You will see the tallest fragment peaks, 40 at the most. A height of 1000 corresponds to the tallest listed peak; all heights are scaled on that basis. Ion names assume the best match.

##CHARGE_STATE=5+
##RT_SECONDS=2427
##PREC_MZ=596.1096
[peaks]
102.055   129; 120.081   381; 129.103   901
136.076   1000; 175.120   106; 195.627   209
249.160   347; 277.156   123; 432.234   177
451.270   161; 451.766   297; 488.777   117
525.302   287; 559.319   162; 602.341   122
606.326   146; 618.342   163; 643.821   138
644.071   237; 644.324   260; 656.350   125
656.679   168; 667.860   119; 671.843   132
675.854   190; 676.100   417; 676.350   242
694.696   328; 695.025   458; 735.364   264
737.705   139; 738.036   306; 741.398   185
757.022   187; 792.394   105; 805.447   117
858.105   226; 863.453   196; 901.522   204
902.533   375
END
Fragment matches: y1 at 175.12; y3^2 at 195.63; y5 at 606.33; y6 at 735.36; y7 at 863.45; y7^2 at 432.23; y8^2 at 488.78; y10^2 at 602.34; y11^2 at 667.86; y12^2 at 741.40; y13^2 at 805.45; y16^3 at 656.35; y17^3 at 694.70; y18^3 at 737.71; y21^3 at 858.11; b2 at 277.16; a2 at 249.16; E immonium at 102.06; F immonium at 120.08; Y immonium at 136.08; y17^3 isotope at 695.03; y18^3 isotope at 738.04
First choice: YLKPTYEDDLEKFMNILKETDSKR (99%)
Modifications: none
Elemental formula: C133H210N32O43S
Calculated monoisotopic mass: 2975.4950 Da
Precursor mass error: +5.6 ppm
Backbone bonds with an ion: 15 of 23
Species: Methanococcus maripaludis
Stretches of unproven order: Y1-L2, P4-Y6, D9-E11, N15-I16, T20-D21, S22-K23

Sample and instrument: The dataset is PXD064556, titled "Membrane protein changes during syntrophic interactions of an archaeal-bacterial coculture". Organisms in this study: Nitratidesulfovibrio vulgaris str. Hildenborough and Methanococcus maripaludis S2. Recorded for this sample: treatment: monoculture; material: whole cells; medium: CCMA medium, anaerobic, 37 °C; time: stationary phase. The sample was digested using trypsin. Spectra were acquired by HCD fragmentation; the instrument was Orbitrap Exploris 480.